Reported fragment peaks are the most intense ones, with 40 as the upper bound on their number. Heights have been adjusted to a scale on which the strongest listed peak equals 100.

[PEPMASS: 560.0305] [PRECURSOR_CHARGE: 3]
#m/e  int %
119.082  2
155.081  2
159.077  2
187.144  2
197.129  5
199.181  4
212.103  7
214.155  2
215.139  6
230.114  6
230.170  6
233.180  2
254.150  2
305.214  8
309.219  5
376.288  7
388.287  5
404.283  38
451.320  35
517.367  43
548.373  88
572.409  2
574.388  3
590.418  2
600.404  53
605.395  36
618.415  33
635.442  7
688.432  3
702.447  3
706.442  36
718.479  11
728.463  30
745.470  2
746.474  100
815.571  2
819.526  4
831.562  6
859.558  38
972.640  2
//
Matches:
* [TMTpro]-VLTQLITGPK[TMTpro] | secure
PTMs: a TMTpro tag on the N-terminus and a TMTpro tag on K10 | Calculated monoisotopic mass: 1677.0686 Da | Precursor error: +0.6 ppm | Bonds covered: 9 of 9 | From protein: Delta-sarcoglycan (SGCD, Q92629) | Protein positions: 120-129 | Protein's organism: Homo sapiens | Measured neutral mass: 1677.070 Da
Fragment annotation: b4 = 746.474 | y2 = 548.373 | b3-18 = 600.404 | b2 = 517.367 | b1 = 404.283 | b5 = 859.558 | y3 = 605.395 | y4 = 706.442 | y1 = 451.320 | b3 = 618.415 | b4-18 = 728.463 | a4 = 718.479 | whole tag = 305.214 | internal TQ-18 = 212.103 | a1 = 376.288 | a5 = 831.562 | internal LT = 215.139 | internal TQ = 230.114 | internal LT-18 = 197.129 | y5 = 819.526 | y4-18 = 688.432 | a3 = 590.418 | internal GP = 155.081 | internal LT-28 = 187.144 | b6 = 972.640 | internal TG = 159.077

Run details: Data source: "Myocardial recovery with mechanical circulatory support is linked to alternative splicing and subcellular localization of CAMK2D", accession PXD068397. Sampled organism(s): Homo sapiens. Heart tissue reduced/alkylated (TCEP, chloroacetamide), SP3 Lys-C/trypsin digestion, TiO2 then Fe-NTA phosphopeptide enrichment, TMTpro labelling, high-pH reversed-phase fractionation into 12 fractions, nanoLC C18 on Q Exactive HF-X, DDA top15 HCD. Proteolysis was carried out with trypsin. Measurements were performed with Q Exactive HF-X as the instrument. The peak lists were processed by MaxQuant, which moves fragments of known charge to their 1+ m/z.